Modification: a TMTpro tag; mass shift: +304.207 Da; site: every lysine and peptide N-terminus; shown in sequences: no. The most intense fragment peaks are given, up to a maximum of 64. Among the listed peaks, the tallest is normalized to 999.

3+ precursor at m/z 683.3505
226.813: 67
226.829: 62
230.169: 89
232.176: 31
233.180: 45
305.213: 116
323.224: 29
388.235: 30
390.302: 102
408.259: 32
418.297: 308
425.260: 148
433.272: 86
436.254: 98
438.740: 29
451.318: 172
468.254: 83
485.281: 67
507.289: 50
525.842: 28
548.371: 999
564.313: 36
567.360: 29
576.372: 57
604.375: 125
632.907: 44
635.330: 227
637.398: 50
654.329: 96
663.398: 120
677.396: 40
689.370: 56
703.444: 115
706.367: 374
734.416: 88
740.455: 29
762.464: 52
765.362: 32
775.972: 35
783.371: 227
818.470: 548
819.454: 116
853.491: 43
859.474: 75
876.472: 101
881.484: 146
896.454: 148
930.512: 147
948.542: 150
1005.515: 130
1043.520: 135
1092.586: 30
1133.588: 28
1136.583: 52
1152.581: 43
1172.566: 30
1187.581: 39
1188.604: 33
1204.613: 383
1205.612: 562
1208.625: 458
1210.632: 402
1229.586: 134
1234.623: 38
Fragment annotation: {"y3": 425.260, "y5": 654.329, "y6": 783.371, "y7": 896.454, "y8": 1043.520, "y9": 1172.566, "y10": 1229.586, "b1": 433.272, "b3": 635.330, "b4": 706.367, "b5": 819.454, "b6": 876.472, "b7": 1005.515, "b8": 1152.581, "y6-H2O": 765.362, "intact tag": 305.213}
Best hit: QSDALGEFIENDHLR
Probability: 0.99
Modified residues: only the fixed ones
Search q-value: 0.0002
Neutral mass: 2047.030 Da
Probable second peptide in the scan: MAGLGFPGGVR [z=2] - y5 485.281, b2 507.289, b3 564.313, b4 677.396, y7 689.370, b5 734.416, y9 859.474, b6 881.484, y10 930.512, b9 1092.586

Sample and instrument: Protein digestion was performed with trypsin. The instrument used was Orbitrap Fusion Lumos.